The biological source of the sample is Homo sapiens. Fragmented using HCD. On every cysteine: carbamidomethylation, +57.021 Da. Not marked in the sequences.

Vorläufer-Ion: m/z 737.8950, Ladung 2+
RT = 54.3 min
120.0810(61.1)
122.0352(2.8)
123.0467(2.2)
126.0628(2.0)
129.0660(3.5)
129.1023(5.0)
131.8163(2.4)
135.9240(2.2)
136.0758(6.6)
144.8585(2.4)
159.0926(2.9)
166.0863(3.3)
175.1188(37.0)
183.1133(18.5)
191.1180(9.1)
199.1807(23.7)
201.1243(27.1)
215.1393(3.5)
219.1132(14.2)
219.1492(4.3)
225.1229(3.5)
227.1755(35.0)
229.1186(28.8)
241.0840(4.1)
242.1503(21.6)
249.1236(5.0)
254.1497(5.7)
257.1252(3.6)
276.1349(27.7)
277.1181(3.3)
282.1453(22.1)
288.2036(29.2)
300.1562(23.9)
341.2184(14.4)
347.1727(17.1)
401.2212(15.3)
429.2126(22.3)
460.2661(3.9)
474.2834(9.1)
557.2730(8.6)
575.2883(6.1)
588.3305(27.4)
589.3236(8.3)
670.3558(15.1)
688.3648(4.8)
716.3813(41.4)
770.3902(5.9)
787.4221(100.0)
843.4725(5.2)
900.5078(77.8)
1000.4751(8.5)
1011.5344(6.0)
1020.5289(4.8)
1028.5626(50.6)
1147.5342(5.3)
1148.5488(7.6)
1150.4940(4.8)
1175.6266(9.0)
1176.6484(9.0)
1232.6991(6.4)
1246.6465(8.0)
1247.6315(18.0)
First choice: EVAFQLAQNWIR - firm
Modified residues: none | Monoisotopic mass: 1473.7728 Da | Precursor error: +1.8 ppm | Share of listed intensity explained: 73% | Backbone bonds with an ion: 10 of 11 | Species: Homo sapiens
Marked peaks:
120.0810(61.1) <imm. F>
122.0352(2.8) <unknown>
123.0467(2.2) <unknown>
126.0628(2.0) <unknown>
129.0660(3.5) <unknown>
129.1023(5.0) <unknown>
131.8163(2.4) <unknown>
135.9240(2.2) <unknown>
136.0758(6.6) <unknown>
144.8585(2.4) <unknown>
159.0926(2.9) <imm. W>
166.0863(3.3) <unknown>
175.1188(37.0) <y1>
183.1133(18.5) <unknown>
191.1180(9.1) <internal AF-CO>
199.1807(23.7) <unknown>
201.1243(27.1) <a2>
215.1393(3.5) <unknown>
219.1132(14.2) <internal AF>
219.1492(4.3) <unknown>
225.1229(3.5) <unknown>
227.1755(35.0) <unknown>
229.1186(28.8) <b2>
241.0840(4.1) <unknown>
242.1503(21.6) <internal QL>
249.1236(5.0) <unknown>
254.1497(5.7) <unknown>
257.1252(3.6) <unknown>
276.1349(27.7) <internal FQ>
277.1181(3.3) <unknown>
282.1453(22.1) <b3-H2O>
288.2036(29.2) <y2>
300.1562(23.9) <b3>
341.2184(14.4) <unknown>
347.1727(17.1) <internal AFQ>
401.2212(15.3) <unknown>
429.2126(22.3) <b4-H2O>
460.2661(3.9) <unknown>
474.2834(9.1) <y3>
557.2730(8.6) <b5-H2O>
575.2883(6.1) <b5>
588.3305(27.4) <y4>
589.3236(8.3) <unknown>
670.3558(15.1) <b6-H2O>
688.3648(4.8) <b6>
716.3813(41.4) <y5>
770.3902(5.9) <y6-NH3>
787.4221(100.0) <y6>
843.4725(5.2) <unknown>
900.5078(77.8) <y7>
1000.4751(8.5) <unknown>
1011.5344(6.0) <y8-NH3>
1020.5289(4.8) <unknown>
1028.5626(50.6) <y8>
1147.5342(5.3) <unknown>
1148.5488(7.6) <unknown>
1150.4940(4.8) <unknown>
1175.6266(9.0) <y9>
1176.6484(9.0) <unknown>
1232.6991(6.4) <unknown>
1246.6465(8.0) <unknown>
1247.6315(18.0) <unknown>